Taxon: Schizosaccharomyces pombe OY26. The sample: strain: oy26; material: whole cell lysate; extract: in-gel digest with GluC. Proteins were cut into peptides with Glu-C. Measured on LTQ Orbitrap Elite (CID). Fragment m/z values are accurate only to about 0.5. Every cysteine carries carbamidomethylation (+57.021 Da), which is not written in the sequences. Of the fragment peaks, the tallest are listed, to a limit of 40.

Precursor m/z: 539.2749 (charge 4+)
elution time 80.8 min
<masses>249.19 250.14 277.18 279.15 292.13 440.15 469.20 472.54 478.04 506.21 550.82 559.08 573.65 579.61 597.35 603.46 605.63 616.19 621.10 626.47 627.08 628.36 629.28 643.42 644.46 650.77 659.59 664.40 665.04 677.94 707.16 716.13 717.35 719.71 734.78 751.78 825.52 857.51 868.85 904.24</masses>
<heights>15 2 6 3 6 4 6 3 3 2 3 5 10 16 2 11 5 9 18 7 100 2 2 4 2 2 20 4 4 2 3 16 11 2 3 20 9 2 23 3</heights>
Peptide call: YLAASFALSNGDRPHLM(+15.99)KF, very strong
PTMs: oxidation on M17
Share of listed intensity explained: 62%
Species: Schizosaccharomyces pombe
Peak annotations:
m/z 559.08: y9²⁺
m/z 616.19: y10²⁺
m/z 659.59: y11²⁺
m/z 716.13: y12²⁺
m/z 751.78: y13²⁺
m/z 868.85: y15²⁺
m/z 579.61: y15³⁺
m/z 904.24: y16²⁺
m/z 627.08: y17³⁺
m/z 506.21: b5
m/z 857.51: b16²⁺
m/z 249.19: a2